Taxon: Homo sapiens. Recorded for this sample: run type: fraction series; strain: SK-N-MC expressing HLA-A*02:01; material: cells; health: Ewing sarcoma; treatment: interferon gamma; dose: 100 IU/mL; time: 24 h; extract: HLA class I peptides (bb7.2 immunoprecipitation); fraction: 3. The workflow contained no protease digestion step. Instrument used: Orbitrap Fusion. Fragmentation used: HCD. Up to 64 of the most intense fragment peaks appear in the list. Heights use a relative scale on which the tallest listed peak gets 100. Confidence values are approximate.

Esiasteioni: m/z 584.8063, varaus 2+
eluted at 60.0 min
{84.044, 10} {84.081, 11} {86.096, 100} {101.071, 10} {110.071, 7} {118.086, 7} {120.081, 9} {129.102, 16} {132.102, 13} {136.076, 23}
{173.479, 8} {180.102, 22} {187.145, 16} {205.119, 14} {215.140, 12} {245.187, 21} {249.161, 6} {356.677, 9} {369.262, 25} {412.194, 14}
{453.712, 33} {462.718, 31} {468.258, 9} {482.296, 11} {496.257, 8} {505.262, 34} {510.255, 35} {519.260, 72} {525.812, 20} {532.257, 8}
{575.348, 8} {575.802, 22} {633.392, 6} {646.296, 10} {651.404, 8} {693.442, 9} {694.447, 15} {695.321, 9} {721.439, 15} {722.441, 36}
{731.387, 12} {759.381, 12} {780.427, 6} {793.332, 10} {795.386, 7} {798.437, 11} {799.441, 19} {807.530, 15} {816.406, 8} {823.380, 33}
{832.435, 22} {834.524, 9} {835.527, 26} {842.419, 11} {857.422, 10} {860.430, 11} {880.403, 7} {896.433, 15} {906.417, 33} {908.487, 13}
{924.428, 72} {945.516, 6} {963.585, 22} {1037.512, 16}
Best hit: LM(ox)DRYQTLL - 0.99
Precursor mass error: +1.9 ppm | Share of listed intensity explained: 56% | Bond coverage: 6 of 8 | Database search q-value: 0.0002 | From protein: Nesprin-2 (SYNE2, Q8WXH0) | Position in protein: 2018-2026 | Species: Homo sapiens | Observed mass: 1167.598 Da | Residues the ladder does not order: L1-M2, D3-R4
Explained peaks: immonium Q-NH3 84.044, immonium L/I 86.096, immonium Q 101.071, y1 132.102, immonium Y 136.076, int TL-CO 187.145, int TL 215.140, y2 245.187, b6^2 412.194, b7-H2O^2 453.712, b7^2 462.718, b4-CH4SO 468.258, b8-H2O^2 510.255, b8^2 519.260, b4 532.257, precursor-H2O^2 575.802, b5 695.321, b6-CH4SO 759.381, a6 795.386, b6 823.380, b7-CH4SO 860.430, a7 896.433, b7-H2O 906.417, y7 908.487, b7 924.428, b8 1037.512
Probably co-isolated: RVLPPSALQSV, charge 2, m/z 583.85; its peaks: y1 118.086, y2 205.119, b3 369.262, b7 721.439, y8 798.437, b8 834.524